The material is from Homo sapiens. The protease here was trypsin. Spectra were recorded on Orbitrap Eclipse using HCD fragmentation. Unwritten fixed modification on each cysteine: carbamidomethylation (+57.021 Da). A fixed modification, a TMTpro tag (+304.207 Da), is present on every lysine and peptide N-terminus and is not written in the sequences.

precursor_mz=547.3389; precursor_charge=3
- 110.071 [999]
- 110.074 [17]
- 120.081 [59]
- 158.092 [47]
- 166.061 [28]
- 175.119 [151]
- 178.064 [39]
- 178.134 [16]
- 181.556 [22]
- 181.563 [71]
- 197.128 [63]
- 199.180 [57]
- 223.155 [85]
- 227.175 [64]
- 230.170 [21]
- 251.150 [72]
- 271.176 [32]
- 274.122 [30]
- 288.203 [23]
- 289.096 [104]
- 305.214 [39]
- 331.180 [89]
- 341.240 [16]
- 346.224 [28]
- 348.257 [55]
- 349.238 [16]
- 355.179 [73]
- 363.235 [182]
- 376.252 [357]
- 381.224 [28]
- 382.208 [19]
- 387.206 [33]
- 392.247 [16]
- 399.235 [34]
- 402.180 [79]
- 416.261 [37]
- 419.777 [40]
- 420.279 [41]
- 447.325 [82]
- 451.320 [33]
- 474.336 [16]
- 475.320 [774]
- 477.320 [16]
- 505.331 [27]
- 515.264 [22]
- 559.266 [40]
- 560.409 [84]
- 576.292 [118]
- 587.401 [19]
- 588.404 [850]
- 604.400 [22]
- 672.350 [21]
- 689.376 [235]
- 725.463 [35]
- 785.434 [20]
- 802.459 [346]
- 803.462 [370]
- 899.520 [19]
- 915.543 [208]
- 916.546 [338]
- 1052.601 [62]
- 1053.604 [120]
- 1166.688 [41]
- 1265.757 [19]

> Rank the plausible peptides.
AVIHLLLCQLR, 0.99

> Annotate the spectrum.
110.071 (imm. H), 158.092 (y1-NH3), 175.119 (y1), 199.180 (int. LL-CO), 223.155 (int. IH-CO), 227.175 (int. LL), 251.150 (int. IH), 271.176 (y2-NH3), 274.122 (int. LC), 288.203 (y2), 289.096 (int. CQ), 305.214 (tag ion), 348.257 (a1), 363.235 (b4(2+)), 376.252 (b1), 387.206 (int. LLC), 399.235 (y3-NH3), 402.180 (int. LCQ), 416.261 (y3), 419.777 (b5(2+)), 420.279 (b5(2+) M+1), 447.325 (a2), 475.320 (b2), 477.320 (int. IHLL), 515.264 (int. LLCQ), 559.266 (y4-NH3), 560.409 (a3), 576.292 (y4), 588.404 (b3), 672.350 (y5-NH3), 689.376 (y5), 725.463 (b4), 785.434 (y6-NH3), 802.459 (y6), 915.543 (y7), 1052.601 (y8)

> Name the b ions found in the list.
b1, b2, b3, b4 and b5.

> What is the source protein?
DNA-directed RNA polymerase I subunit RPA1 (POLR1A, O95602), residues 115 to 125.

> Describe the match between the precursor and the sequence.
The expected m/z is 547.3382, making the error +1.3 ppm.